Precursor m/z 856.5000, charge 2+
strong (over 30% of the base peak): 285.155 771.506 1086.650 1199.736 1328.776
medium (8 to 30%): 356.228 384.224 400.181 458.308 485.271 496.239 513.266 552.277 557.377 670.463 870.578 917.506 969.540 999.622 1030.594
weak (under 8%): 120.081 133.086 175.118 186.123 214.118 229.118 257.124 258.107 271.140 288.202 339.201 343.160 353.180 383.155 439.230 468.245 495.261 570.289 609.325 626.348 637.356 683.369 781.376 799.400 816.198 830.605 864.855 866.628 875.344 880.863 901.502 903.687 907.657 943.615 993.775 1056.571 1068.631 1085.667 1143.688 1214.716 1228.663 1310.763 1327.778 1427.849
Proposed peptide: IGNVEISQ[Deamidated]VTIVGIIR 99%
PTMs: deamidation on Q8
Chemical formula: C76H134N20O24
Calculated mass: 1710.9880 Da
Mass error: -1.5 ppm
Matched intensity: 70%
Observed mass: 1710.985 Da
Peak annotations: y1 = 175.118 | y2 = 288.202 | y4 = 458.308 | y5 = 557.377 | y6 = 670.463 | y7 = 771.506 | y8 = 870.578 | y9 = 999.622 | y10 = 1086.650 | y11 = 1199.736 | y12 = 1328.776 | y13 = 1427.849 | b3 = 285.155 | b4 = 384.224 | b5 = 513.266 | b6 = 626.348 | y10-H2O = 1068.631 | y12-H2O = 1310.763 | b5-H2O = 495.261 | b5-NH3 = 496.239 | b6-NH3 = 609.325 | a4 = 356.228 | a5 = 485.271 | NV-CO internal = 186.123 | NV internal = 214.118 | VE internal = 229.118 | GNV internal = 271.140 | NVE internal = 343.160 | GNVE internal = 400.181

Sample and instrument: This one is from Homo sapiens. Digestion protease: trypsin. Fragmentation was done with HCD.